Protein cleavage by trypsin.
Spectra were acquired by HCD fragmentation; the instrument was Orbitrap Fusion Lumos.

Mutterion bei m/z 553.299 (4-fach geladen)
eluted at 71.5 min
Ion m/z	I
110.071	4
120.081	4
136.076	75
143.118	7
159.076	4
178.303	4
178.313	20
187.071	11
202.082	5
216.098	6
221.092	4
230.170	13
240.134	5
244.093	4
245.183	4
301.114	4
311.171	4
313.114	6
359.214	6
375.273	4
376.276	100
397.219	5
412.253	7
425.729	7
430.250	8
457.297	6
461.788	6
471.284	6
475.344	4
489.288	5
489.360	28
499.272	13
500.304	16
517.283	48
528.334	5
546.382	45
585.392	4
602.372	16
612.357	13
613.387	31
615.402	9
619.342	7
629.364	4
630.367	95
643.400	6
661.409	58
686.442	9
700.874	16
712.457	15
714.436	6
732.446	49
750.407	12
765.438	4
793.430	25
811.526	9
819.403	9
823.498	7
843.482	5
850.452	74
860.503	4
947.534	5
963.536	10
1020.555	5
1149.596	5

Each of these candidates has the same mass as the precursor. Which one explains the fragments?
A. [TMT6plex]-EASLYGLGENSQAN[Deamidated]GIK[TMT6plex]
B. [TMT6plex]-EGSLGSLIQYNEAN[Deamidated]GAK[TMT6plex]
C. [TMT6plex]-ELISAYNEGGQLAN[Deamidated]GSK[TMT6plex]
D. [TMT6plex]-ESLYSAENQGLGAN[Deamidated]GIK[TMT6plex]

[TMT6plex]-EASLYGLGENSQAN[Deamidated]GIK[TMT6plex], labeled A. Ion matches (b and y): 17 for A, 2 for B, 6 for C and 7 for D.

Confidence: secure, 99%
Annotated peaks: y(1) 376.28, y(2) 489.36, y(2)++ 245.18, y(3) 546.38, y(4) 661.41, y(5) 732.45, y(6) 860.50, y(7) 947.53, b(1) 359.21, b(2) 430.25, b(3) 517.28, b(4) 630.37, b(5) 793.43, b(6) 850.45, b(7) 963.54, b(8) 1020.56, b(9) 1149.60, y(4)-H2O 643.40, y(6)-NH3 843.48, b(3)-H2O 499.27, b(4)-H2O 612.36, a(3) 489.29, a(4) 602.37, a(5) 765.44, AS internal 159.08, GE internal 187.07, NS internal 202.08, SQ internal 216.10, YG internal 221.09, EN internal 244.09, GEN internal 301.11, Imm-Y 136.08, cleaved tag 230.17